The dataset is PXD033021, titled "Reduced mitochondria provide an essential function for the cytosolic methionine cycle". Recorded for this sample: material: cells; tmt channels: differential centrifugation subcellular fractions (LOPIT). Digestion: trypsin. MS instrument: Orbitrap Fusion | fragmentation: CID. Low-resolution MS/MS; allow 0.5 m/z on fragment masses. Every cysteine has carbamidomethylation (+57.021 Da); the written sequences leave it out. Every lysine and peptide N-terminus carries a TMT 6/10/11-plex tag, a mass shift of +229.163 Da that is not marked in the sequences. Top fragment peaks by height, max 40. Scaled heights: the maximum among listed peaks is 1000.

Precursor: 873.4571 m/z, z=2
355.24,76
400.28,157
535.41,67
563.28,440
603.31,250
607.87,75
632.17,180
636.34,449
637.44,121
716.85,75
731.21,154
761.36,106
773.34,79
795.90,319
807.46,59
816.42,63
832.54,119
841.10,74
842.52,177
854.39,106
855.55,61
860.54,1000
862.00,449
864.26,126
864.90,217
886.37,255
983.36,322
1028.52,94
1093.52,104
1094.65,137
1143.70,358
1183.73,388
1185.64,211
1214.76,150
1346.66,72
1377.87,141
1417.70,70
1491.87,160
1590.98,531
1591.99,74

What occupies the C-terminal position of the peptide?
Histidine, i.e. H.

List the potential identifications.
VAYPTVPADAYNVH, probability 0.99

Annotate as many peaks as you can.
603.31: y5+
886.37: y8+
1183.73: y11+
1346.66: y12+
1417.70: y13+
400.28: b2+
563.28: b3+
761.36: b5+
860.54: b6+
1028.52: b8+
1143.70: b9+
1214.76: b10+
1377.87: b11+
1491.87: b12+
1590.98: b13+
842.52: b6-H2O+
535.41: a3+
832.54: a6+
864.26: parent-H2O++
1591.99: b13+ 13C

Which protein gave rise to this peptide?
Lysophospholipid acyltransferase LPEAT1 (PAPYR_812, A0ABQ8UUJ0), residues 349 to 362.